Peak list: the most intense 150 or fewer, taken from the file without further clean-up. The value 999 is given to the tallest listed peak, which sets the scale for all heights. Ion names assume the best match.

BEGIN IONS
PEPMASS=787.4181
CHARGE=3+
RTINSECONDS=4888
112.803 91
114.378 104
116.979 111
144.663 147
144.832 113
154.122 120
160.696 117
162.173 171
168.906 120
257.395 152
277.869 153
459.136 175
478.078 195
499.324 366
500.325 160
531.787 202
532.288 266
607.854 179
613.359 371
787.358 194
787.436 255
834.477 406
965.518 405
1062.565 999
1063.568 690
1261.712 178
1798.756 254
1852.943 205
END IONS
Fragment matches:
499.324	y5+
834.477	y8+ +ATY
965.518	y9+ +M
1062.565	y10+ +P
531.787	y10++
613.359	b6+
500.325	y5+ isotope
532.288	y10++ isotope
1063.568	y10+ isotope
Matches: {"LASEIVIETDNLPMATYPAAIK": "60%"}
Neutral mass: 2359.232 Da

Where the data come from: The protease here was trypsin.